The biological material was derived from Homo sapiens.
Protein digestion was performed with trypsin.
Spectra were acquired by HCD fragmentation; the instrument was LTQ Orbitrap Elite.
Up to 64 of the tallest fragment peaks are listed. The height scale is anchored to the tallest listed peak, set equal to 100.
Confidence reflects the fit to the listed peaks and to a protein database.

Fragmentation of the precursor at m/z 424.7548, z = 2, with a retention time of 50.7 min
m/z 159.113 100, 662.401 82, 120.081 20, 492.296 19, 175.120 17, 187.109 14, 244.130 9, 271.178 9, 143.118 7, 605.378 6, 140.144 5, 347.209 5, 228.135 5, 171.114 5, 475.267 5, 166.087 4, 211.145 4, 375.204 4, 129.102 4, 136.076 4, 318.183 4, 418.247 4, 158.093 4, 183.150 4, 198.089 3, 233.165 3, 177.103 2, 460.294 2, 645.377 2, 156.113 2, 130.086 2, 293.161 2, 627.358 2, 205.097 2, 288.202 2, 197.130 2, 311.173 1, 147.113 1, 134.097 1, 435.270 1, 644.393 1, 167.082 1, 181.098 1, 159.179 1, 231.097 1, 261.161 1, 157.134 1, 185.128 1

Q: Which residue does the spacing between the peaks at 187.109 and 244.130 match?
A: Difference 57.021, in line with glycine (G) (residue mass 57.021).

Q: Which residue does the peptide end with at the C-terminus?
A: It is arginine (R).

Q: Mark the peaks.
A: 120.081 immonium F, 143.118 int GL-CO, 158.093 y1-NH3, 159.113 a2, 171.114 int GL, 175.120 y1, 177.103 int GF-CO, 187.109 b2, 205.097 int GF, 228.135 int GLG, 233.165 int FL-CO, 244.130 b3, 261.161 int FL, 271.178 y2-NH3, 288.202 y2, 318.183 int LGF, 375.204 int GLGF, 418.247 y3-NH3, 435.270 y3, 475.267 y4-NH3, 492.296 y4, 605.378 y5, 645.377 y6-NH3, 662.401 y6

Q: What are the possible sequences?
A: SVGLGFLR
Chance of being right: 99%

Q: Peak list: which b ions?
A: b2 and b3.